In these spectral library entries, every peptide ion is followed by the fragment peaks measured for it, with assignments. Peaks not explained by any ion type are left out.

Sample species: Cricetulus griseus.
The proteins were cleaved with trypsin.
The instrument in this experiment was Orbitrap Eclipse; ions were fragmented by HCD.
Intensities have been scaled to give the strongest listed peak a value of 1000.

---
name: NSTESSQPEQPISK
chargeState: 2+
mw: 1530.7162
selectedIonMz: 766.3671
peaks:
  129.10: 202  # y1-H2O+
  202.08: 258  # b2+
  234.14: 228  # y2+
  285.12: 152  # b3-H2O+
  414.16: 183  # b4-H2O+
  444.28: 576  # y4+
  798.44: 1000  # y7+
  909.47: 144  # y8-NH3+
  1013.52: 240  # y9+
  1100.56: 393  # y10+
  1229.60: 180  # y11+
Estimated probability: 0.99

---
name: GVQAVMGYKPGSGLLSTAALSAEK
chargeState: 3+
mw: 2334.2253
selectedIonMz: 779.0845
peaks:
  157.10: 119  # b2+
  200.10: 101  # int. QA
  201.12: 69  # int. LS
  228.13: 67  # int. VQ
  285.16: 606  # b3+
  292.17: 107  # int. YK
  299.17: 111  # int. VQA
  339.17: 95  # b4-NH3+
  347.19: 81  # y3+
  352.13: 95  # int. MGY
  356.19: 673  # b4+
  427.27: 116  # a5+
  434.23: 190  # y4+
  455.26: 359  # b5+
  480.23: 74  # int. MGYK
  547.31: 100  # y5+
  586.30: 137  # b6+
  618.35: 196  # y6+
  689.38: 205  # y7+
  701.39: 244  # y15++
  721.39: 208  # b15-NH3++
  765.43: 218  # y16++
  790.43: 225  # y8+
  875.48: 560  # y18++
  877.46: 591  # y9+
  941.00: 1000  # y19++
  1026.05: 413  # y21++
  1086.61: 181  # y11-NH3+
  1345.70: 70  # b14+
  1401.76: 846  # y15+
Estimated probability: 0.99

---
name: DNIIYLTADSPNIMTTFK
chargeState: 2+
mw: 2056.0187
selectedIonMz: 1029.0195
peaks:
  228.13: 83  # int. NI
  230.08: 765  # b2+
  277.16: 107  # y2-NH3+
  294.18: 90  # y2+
  315.17: 198  # a3+
  343.16: 1000  # b3+
  395.23: 74  # y3+
  456.25: 457  # b4+
  496.28: 180  # y4+
  591.31: 85  # a5+
  602.28: 117  # b5-NH3+
  619.31: 232  # b5+
  627.32: 237  # y5+
  732.39: 83  # b6+
  951.50: 403  # y8+
  1038.53: 437  # y9+
  1135.54: 68  # y10-H2O+
  1153.56: 494  # y10+
  1224.60: 578  # y11+
  1307.63: 84  # y12-H2O+
  1325.64: 754  # y12+
  1420.71: 67  # y13-H2O+
  1438.73: 402  # y13+
  1583.78: 77  # y14-H2O+
  1601.79: 468  # y14+
  1714.87: 70  # y15+
Estimated probability: 0.99